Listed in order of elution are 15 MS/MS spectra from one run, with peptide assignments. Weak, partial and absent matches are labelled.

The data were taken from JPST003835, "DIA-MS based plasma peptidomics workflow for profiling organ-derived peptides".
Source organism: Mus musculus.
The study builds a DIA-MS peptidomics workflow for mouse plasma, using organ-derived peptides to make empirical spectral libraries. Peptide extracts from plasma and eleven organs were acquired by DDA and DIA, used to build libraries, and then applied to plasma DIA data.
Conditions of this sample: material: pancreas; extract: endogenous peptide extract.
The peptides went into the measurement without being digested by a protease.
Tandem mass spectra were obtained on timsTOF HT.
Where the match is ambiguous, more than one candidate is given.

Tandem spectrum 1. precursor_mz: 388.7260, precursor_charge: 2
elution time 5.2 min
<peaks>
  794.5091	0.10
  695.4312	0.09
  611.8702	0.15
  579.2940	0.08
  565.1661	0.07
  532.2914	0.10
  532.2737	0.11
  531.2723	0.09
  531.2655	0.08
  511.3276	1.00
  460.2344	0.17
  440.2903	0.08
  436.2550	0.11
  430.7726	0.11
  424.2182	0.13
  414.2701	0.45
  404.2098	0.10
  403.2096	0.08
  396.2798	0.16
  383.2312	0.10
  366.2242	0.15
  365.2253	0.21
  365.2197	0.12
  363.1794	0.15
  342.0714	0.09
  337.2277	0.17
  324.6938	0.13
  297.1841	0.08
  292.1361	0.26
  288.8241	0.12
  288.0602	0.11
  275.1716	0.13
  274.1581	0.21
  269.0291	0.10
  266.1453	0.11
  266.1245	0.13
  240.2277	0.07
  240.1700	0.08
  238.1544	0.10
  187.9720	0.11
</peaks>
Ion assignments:
mz,ion
414.2701,y4
511.3276,y5 +P
324.6938,y6++ +H
266.1245,b3 +AGH
363.1794,b4 +P
460.2344,b5 +P
531.2655,b6 +A
365.2197,int PPAV
403.2096,int HPPA
Candidate sequences:
- AGHPPAVK: probable, 95%
Backbone bonds with an ion: 5 of 7

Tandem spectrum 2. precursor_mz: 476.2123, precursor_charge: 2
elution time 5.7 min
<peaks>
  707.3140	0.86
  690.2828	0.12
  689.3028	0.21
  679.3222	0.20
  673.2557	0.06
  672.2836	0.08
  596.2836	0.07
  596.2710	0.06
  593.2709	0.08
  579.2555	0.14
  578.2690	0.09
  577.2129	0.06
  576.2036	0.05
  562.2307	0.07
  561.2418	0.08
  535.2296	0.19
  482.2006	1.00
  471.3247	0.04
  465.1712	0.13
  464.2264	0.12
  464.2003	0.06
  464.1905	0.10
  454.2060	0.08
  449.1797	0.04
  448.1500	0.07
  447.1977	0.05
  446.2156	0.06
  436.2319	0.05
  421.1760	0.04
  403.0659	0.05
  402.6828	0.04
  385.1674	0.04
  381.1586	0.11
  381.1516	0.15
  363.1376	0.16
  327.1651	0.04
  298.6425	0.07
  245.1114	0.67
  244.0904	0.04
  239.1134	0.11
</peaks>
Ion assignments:
mz,ion
245.1114,y2 +PE
244.0904,b2 +NE
381.1516,b3 +H
482.2006,b4 +T
579.2555,b5 +P
707.3140,b6 +Q
402.6828,b7++ +P
363.1376,b3-H2O
464.1905,b4-H2O
465.1712,b4-NH3
561.2418,b5-H2O
562.2307,b5-NH3
689.3028,b6-H2O
690.2828,b6-NH3
454.2060,a4
239.1134,int HT
327.1651,int TPQ
464.2264,int HTPQ
Candidate sequences:
- NEHTPQPE: probable, 90%
Backbone bonds with an ion: 6 of 7

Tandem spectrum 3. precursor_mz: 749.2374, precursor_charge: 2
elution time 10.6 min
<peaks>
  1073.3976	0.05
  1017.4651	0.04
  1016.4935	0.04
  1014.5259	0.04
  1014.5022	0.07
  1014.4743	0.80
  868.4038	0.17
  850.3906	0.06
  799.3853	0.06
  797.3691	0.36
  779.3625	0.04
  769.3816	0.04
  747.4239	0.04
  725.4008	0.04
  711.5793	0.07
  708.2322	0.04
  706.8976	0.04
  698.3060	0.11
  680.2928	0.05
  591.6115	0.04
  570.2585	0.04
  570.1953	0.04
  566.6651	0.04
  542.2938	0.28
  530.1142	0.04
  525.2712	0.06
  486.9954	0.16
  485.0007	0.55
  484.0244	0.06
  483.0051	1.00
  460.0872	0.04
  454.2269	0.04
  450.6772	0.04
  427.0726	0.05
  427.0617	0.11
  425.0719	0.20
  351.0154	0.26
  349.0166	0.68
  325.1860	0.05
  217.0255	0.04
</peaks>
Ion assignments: no ion series assigned
Candidate sequences: no reliable match

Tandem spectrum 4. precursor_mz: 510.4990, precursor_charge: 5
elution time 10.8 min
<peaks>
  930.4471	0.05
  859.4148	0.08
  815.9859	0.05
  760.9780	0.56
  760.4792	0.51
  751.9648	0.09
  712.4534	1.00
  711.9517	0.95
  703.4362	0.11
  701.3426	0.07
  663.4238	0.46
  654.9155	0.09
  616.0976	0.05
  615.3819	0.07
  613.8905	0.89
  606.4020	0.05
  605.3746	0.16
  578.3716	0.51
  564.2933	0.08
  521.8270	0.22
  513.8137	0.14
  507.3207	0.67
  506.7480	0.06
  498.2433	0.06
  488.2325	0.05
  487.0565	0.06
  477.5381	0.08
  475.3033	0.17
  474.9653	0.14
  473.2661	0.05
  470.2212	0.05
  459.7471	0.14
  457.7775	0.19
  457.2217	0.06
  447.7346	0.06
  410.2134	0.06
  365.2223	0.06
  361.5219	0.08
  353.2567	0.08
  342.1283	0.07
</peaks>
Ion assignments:
mz,ion
457.7775,y8++
521.8270,y9++ +K
578.3716,y10++ +L
613.8905,y11++ +A
663.4238,y12++ +V
711.9517,y13++ +P
474.9653,y13+++
760.4792,y14++ +P
507.3207,y14+++
605.3746,y11-NH3++
654.9155,y12-NH3++
703.4362,y13-NH3++
751.9648,y14-NH3++
815.9859,y15-NH3++
506.7480,b9-NH3++
365.2223,int PPVA
606.4020,int PPVALK
475.3033,y13+++ isotope
712.4534,y13++ isotope
760.9780,y14++ isotope
Candidate sequences:
- VADKKEETQPPVALKKEGIRRVG: probable, 90%
Backbone bonds with an ion: 7 of 22

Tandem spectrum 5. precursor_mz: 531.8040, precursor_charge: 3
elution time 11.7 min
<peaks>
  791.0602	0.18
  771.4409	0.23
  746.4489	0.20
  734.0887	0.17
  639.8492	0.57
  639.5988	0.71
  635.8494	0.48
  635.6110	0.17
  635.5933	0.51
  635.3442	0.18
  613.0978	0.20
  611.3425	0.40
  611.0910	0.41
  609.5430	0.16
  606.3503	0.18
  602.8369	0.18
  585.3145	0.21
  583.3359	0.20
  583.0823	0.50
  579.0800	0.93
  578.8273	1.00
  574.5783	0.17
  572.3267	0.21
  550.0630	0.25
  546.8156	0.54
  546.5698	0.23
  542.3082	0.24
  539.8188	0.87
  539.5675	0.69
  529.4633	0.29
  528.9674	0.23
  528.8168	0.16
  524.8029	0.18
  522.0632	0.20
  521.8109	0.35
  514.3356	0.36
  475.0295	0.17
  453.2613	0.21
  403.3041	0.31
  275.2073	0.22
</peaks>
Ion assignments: no ion series assigned
Candidate sequences: none found

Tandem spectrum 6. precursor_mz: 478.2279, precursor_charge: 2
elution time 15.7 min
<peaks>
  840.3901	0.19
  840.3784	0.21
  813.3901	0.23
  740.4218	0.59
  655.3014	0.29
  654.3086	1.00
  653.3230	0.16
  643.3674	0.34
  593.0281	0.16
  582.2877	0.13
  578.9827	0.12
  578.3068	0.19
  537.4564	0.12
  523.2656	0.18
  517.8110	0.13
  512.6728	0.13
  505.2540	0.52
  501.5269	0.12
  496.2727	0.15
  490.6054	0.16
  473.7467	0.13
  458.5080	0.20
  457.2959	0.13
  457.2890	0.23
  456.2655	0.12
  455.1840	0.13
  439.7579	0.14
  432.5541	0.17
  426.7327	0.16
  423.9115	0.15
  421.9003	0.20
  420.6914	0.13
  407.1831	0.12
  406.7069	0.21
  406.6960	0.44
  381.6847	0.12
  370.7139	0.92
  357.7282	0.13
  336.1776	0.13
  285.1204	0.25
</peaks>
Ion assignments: no ion series assigned
Candidate sequences: none found

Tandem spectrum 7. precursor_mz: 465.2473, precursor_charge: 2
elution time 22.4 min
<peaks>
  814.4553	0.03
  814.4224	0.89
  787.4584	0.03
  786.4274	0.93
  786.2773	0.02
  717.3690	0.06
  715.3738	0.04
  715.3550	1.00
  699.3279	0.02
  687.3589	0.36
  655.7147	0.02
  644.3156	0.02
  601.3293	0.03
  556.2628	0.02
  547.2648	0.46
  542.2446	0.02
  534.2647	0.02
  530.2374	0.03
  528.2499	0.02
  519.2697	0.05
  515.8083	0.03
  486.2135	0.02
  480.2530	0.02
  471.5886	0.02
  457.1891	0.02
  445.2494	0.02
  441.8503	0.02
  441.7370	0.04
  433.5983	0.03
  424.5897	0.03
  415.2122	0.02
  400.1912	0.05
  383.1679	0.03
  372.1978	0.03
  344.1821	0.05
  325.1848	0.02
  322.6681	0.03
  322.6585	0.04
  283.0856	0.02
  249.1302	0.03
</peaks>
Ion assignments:
mz,ion
400.1912,b3 +NRE
547.2648,b4 +F
644.3156,b5 +P
322.6585,b5++
715.3550,b6 +A
814.4224,b7 +V
383.1679,b3-NH3
530.2374,b4-NH3
372.1978,a3
519.2697,a4
687.3589,a6
786.4274,a7
Candidate sequences:
- NREFPAVP: favoured, 80%

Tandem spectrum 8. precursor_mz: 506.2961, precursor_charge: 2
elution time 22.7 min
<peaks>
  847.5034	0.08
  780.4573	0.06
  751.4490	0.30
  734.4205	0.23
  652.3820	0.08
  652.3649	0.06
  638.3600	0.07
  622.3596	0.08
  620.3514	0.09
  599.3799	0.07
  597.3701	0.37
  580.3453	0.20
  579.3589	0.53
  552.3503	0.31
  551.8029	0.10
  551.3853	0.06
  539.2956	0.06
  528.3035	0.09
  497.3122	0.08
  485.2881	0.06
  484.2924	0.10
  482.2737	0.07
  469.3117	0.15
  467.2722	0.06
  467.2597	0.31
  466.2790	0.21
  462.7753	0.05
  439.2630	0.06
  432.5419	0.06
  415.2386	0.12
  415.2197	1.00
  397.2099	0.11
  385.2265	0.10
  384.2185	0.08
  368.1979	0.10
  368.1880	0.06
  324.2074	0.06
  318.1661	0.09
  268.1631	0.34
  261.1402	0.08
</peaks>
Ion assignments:
mz,ion
261.1402,y2 +LE
318.1661,y3 +G
415.2197,y4 +P
528.3035,y5 +I
385.2265,b3 +QKQ
484.2924,b4 +V
597.3701,b5 +I
751.4490,b7 +PG
397.2099,y4-H2O
368.1880,b3-NH3
466.2790,b4-H2O
467.2597,b4-NH3
579.3589,b5-H2O
580.3453,b5-NH3
734.4205,b7-NH3
847.5034,b8-NH3
469.3117,int KQVI
Candidate sequences:
- QKQVIPGLE: probable, 95%
Backbone bonds with an ion: 5 of 8

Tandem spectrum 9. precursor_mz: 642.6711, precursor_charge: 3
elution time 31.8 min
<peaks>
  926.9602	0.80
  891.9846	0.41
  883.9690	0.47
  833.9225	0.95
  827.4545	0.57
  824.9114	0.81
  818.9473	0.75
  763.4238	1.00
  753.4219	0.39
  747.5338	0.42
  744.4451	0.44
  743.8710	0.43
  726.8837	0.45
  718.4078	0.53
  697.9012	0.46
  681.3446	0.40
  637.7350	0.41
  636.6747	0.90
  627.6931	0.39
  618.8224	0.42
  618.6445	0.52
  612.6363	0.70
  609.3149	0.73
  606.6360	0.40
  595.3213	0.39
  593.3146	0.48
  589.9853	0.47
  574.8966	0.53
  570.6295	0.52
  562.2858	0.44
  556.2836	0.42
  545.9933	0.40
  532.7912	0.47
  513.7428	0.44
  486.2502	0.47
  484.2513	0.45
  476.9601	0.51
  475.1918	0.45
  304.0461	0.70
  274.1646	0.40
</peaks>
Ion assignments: no ion series assigned
Candidate sequences: no peptide assigned

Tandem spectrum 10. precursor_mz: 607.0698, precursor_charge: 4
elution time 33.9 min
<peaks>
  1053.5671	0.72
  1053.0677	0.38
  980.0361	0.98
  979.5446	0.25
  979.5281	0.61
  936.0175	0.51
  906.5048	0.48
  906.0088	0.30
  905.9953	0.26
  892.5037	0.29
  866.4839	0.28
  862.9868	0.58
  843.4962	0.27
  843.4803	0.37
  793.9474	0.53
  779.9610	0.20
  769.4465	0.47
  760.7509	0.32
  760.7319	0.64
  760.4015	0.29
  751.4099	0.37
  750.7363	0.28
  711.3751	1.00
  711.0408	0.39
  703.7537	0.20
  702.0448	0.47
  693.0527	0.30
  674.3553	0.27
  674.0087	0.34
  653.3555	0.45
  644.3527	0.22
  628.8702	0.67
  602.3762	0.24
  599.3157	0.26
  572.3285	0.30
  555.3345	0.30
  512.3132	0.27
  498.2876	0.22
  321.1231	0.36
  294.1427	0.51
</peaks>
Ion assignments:
mz,ion
321.1231,y3 +MNG
751.4099,b14++
936.0175,b17++ +VRN
979.5281,b18++ +S
653.3555,b18+++
1053.0677,b19++ +F
760.4015,b7-NH3
980.0361,b18++ isotope
1053.5671,b19++ isotope
Candidate sequences:
- DIALHLNPRIGDSVVRNSFMNG: uncertain, 60%

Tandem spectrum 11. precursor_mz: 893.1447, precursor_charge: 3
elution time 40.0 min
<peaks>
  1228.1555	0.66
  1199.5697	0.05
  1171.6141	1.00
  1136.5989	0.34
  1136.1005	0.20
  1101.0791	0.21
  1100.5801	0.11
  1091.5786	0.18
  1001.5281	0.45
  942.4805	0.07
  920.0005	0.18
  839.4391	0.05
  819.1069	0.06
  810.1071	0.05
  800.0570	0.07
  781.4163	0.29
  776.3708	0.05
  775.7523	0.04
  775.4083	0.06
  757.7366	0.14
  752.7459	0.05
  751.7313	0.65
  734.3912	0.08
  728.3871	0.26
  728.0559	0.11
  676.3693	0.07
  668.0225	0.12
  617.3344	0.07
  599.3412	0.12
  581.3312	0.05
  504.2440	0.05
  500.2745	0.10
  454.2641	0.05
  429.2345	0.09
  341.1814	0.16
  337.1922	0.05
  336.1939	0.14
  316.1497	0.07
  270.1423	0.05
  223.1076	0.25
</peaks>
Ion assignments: no ion series assigned
Candidate sequences: no peptide assigned

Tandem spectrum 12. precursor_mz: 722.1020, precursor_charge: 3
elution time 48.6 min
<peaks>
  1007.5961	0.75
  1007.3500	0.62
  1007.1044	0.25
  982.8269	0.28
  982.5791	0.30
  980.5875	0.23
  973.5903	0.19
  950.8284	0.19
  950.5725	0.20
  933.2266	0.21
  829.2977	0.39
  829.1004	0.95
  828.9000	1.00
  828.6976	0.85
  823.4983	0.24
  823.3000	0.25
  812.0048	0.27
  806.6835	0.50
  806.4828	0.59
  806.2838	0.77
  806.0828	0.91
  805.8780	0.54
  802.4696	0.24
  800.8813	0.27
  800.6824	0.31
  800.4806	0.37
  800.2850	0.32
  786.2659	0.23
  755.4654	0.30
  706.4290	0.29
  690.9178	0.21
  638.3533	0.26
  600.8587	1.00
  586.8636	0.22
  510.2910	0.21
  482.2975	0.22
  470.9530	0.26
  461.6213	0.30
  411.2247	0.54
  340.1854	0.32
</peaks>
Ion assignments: no ion series assigned
Candidate sequences: unknown

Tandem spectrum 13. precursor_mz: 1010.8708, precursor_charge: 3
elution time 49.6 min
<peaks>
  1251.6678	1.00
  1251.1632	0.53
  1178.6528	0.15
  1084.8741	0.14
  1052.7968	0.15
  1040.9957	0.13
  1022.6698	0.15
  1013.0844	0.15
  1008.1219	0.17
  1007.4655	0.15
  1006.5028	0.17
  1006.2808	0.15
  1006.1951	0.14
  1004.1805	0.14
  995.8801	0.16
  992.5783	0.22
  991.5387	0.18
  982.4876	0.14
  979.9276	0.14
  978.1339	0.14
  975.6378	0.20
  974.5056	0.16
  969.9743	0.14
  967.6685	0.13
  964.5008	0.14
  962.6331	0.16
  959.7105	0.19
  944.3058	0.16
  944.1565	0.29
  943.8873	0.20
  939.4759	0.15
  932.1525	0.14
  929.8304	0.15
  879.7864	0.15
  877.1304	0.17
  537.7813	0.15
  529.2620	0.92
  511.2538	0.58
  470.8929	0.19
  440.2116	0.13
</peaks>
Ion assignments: no ion series assigned
Candidate sequences: none found

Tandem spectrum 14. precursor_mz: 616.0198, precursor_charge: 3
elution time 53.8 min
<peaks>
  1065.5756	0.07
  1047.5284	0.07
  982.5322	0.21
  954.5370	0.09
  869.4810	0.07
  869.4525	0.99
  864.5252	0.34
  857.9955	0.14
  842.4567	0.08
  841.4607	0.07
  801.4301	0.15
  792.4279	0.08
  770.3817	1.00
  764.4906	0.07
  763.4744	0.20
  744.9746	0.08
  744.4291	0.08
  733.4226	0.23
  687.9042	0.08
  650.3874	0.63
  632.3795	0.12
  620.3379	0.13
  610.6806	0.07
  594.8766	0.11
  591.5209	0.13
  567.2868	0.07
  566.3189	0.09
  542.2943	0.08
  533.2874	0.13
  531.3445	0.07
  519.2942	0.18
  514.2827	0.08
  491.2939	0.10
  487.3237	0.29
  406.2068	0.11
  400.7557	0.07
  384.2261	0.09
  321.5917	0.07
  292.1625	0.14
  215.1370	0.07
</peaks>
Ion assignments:
mz,ion
487.3237,y4
650.3874,y5 +Y
763.4744,y6 +L
864.5252,y7 +T
770.3817,b7
869.4525,b8 +V
982.5322,b9 +L
542.2943,b10++ +T
744.4291,b13++ +LYK
801.4301,b14++ +N
857.9955,y15-H2O++
567.2868,b5-NH3
1065.5756,b10-H2O
533.2874,b10-H2O++
792.4279,b14-H2O++
841.4607,a8
954.5370,a9
406.2068,int YKN
519.2942,int LYKN
Candidate sequences:
- (ac)-ANSLRGEVLTLYKNLL: secure, 99%
Backbone bonds with an ion: 8 of 15

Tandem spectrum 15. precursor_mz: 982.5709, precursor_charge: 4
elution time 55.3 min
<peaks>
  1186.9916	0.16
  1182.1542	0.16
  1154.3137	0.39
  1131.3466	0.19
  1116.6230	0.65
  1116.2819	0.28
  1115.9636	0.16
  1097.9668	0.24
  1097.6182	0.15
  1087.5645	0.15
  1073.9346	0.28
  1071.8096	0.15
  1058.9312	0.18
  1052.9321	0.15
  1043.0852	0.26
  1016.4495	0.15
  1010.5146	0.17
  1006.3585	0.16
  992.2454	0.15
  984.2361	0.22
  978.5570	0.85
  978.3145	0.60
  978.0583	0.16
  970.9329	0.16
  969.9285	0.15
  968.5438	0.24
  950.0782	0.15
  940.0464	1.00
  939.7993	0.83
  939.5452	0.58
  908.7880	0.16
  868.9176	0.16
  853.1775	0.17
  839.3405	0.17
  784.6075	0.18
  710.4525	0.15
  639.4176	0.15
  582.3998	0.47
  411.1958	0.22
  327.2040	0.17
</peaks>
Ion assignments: no ion series assigned
Candidate sequences: no peptide assigned